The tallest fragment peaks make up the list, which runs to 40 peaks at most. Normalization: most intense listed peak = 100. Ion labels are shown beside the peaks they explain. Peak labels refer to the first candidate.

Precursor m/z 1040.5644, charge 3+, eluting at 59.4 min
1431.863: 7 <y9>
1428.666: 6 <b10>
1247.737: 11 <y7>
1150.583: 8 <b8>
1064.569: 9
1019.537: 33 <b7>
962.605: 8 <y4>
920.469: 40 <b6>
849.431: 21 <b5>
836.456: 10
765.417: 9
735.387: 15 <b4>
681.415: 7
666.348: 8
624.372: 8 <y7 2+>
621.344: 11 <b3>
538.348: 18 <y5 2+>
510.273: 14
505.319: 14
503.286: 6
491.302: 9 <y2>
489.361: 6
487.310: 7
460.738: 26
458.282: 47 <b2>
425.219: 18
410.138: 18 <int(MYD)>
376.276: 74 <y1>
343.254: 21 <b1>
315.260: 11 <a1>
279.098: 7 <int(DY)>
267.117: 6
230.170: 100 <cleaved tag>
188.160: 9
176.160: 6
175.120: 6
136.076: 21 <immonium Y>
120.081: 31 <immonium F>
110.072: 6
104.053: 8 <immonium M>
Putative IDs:
- [TMT6plex]-LDYNNAVMYDFLALGDINK[TMT6plex]DK[TMT6plex]	very strong, 99%
Share of listed intensity explained: 76%
Bond coverage: 15 of 20
Source protein: Protein FAM234A (Fam234a, Q8C0Z1)
Taxon: Mus musculus
Measured neutral mass: 3118.671 Da

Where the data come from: Species of origin: Mus musculus. Sample conditions: strain: C57BL/6 background; material: tibialis anterior muscle; health: mixed: healthy and Duchenne muscular dystrophy models; multiplexed genotypes: wild type, mdx, mdx52 (3 mice each); fraction: IEF fraction 22. The proteins had been digested by trypsin. The instrument was Q Exactive, and the fragmentation method was HCD.